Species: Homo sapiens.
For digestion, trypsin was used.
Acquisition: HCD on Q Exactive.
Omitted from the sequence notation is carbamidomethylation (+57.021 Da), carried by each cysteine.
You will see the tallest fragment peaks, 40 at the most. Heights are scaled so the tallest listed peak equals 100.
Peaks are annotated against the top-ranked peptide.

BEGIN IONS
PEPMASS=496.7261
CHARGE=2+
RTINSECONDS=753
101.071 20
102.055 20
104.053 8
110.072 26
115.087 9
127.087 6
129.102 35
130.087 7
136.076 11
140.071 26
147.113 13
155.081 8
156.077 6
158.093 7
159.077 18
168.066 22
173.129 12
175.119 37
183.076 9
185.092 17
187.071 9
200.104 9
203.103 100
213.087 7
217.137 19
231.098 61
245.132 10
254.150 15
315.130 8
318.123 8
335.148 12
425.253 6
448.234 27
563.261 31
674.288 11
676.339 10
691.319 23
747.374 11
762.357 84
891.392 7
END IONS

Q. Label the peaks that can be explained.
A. y1+ +R 175.119 | y2+ +C 335.148 | y3+ +L 448.234 | y4+ +D 563.261 | y5+ +Q 691.319 | y6+ +A 762.357 | y7+ +E 891.392 | b2+ +TE 231.098 | y1-NH3+ 158.093 | y2-NH3+ 318.123 | y5-NH3+ 674.288 | b2-H2O+ 213.087 | a2+ 203.103 | int. AQ 200.104 | int. AQD 315.130 | immonium Q 101.071 | immonium E 102.055

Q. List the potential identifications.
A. TEAQDLCR
ID confidence: 99%

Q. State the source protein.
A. 182 kDa tankyrase-1-binding protein (TNKS1BP1, Q9C0C2), residues 663 to 670.

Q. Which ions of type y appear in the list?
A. y1, y2, y3, y4, y5, y6 and y7.